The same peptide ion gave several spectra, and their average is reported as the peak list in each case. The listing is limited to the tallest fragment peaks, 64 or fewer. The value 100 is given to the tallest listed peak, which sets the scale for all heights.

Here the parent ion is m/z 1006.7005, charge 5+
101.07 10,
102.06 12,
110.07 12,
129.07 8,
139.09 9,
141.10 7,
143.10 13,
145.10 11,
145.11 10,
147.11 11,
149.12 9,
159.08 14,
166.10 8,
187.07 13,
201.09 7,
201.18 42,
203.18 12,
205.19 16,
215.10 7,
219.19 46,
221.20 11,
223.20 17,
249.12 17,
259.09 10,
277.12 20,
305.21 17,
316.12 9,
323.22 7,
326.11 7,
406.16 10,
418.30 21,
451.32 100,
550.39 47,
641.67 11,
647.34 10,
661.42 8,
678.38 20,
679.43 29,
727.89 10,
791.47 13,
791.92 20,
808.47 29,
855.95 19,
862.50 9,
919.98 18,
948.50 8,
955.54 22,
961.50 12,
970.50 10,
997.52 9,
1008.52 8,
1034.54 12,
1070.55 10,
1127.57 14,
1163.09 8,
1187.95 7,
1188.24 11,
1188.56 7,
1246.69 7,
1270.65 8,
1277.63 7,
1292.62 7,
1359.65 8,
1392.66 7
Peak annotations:
- y(1) +K(+304.21), 451.32
- y(2) +V, 550.39
- y(3) +E, 679.43
- y(4) +E, 808.47
- y(5) +F, 955.54
- y(8) +DAE, 1270.65
- b(1) +(+304.21)-L, 418.30
- b(3) +ME, 678.38
- b(4) +I, 791.47
- b(5) +A, 862.50
- b(8) +QQQ, 1246.69
- b(10)^2 +HA, 727.89
- b(11)^2 +Q, 791.92
- b(12)^2 +Q, 855.95
- b(13)^2 +Q, 919.98
- b(14)^2 +T, 970.50
- b(16)^2 +AG, 1034.54
- b(18)^2 +AD, 1127.57
- b(19)^2 +A, 1163.09
- b(24)^2, 1392.66
- y(3)-18, 661.42
- b(14)-18^2, 961.50
- b(15)-17^2, 997.52
- internal AG, 129.07
- internal AS, 159.08
- internal AD, 187.07
- internal AE, 201.09
- internal DV, 215.10
- internal EF-28, 249.12
- internal EE, 259.09
- internal EF, 277.12
- internal DAE, 316.12
- internal EFE, 406.16
- imm. Q, 101.07
- imm. E, 102.06
- imm. H, 110.07
- cleaved tag, 305.21
Sequences that fit:
#1 (+304.21)-LMEIAQQQHAQQQTAGADASAN(+0.98)N(+0.98)AK(+304.21)DDDVVDAEFEEVK(+304.21)	very high, 99%
PTMs: an iTRAQ 8-plex tag on the N-terminus, deamidation on N22, deamidation on N23, an iTRAQ 8-plex tag on K25 and an iTRAQ 8-plex tag on K38; Backbone bonds with an ion: 20 of 37; Stretches of unproven order: M2-E3, H9-A10, A15-G16, A17-D18, S20-A24, K25-V30, D31-E33

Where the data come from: Taxonomy: Escherichia coli. Ion dissociation was performed by HCD.